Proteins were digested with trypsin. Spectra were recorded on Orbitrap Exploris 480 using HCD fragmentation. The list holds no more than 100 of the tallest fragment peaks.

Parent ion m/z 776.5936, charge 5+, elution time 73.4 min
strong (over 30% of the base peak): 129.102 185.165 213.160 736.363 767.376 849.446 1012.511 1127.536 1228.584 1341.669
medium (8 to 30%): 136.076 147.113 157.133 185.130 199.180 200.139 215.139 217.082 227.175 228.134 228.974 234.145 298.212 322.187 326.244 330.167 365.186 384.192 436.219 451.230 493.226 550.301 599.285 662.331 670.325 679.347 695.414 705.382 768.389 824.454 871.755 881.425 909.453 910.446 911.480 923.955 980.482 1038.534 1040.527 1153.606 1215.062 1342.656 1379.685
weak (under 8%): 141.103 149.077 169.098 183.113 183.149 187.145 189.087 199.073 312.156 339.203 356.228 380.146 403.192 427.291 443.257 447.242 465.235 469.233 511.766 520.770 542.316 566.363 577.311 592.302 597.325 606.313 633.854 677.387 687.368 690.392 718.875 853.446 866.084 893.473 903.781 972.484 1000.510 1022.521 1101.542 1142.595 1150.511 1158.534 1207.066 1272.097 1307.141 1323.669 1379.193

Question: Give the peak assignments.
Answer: {"y1": 147.113, "y2": 234.145, "y3": 365.186, "y4": 436.219, "y5": 599.285, "y6": 670.325, "y7": 767.376, "y7^2+": 384.192, "y8": 881.425, "y19^2+": 1158.534, "y20^2+": 1215.062, "y22^2+": 1307.141, "y22^3+": 871.755, "y23^3+": 909.453, "b2": 228.134, "b3": 356.228, "b5": 566.363, "b6": 695.414, "b7": 824.454, "b8": 911.480, "b9": 1040.527, "b9^2+": 520.770, "b10": 1153.606, "b10^2+": 577.311, "b11^2+": 633.854, "y1-H2O": 129.102, "b3-NH3": 339.203, "b6-H2O": 677.387, "b8-H2O": 893.473, "b8-H2O^2+": 447.242, "b9-H2O": 1022.521, "b9-H2O^2+": 511.766, "a2": 200.139, "internal-IIA": 298.212, "internal-SEI-H2O": 312.156, "internal-SEI": 330.167, "internal-PLEE": 469.233, "immonium Y": 136.076}

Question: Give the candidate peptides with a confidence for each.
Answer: NLKPLEESEIIAIIDEEKREVEQYENPAYAMSK
Assignment confidence: near certain
Further peaks fit a co-eluting peptide: VLLTDYIGEVEFR, 2+, precursor 777.42. Ions: b2 213.160, y2 322.187, b3 326.244, b4 427.291, y3 451.230, b5 542.316, y4 550.301, b6 705.382, y6 736.363, y7 849.446, y8 1012.511, y9 1127.536, y10 1228.584, y11 1341.669